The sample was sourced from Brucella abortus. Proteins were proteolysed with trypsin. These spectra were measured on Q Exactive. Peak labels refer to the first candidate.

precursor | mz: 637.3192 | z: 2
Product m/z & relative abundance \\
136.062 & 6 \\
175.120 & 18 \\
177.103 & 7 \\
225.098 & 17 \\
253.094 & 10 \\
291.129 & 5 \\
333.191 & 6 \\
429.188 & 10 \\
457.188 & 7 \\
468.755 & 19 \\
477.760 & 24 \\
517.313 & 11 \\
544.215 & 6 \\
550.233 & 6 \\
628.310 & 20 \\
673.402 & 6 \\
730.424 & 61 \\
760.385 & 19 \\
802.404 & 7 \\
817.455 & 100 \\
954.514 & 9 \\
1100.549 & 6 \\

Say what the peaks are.
y1 +R (175.120), y3 +GT (333.191), y5 +AI (517.313), y7 +GV (673.402), y8 +G (730.424), y9 +S (817.455), y10 +H (954.514), y10(2+) (477.760), b4 (457.188), b5 +S (544.215), y10-18(2+) (468.755), a2 (177.103), a4 (429.188), precursor-18(2+) (628.310), internal HS (225.098), internal DH (253.094)

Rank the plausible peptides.
GFDHSGGVAIGTR (99%)

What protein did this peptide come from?
ABC transporter, permease protein (BruAb1_0837, Q57DT0), residues 148 to 160.

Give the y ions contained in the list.
y1, y3, y5, y7, y8, y9 and y10.

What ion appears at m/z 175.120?
The m/z 175.120 peak is y1, meaning the last residue (R), charge 1+.

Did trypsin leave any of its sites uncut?
The peptide contains none.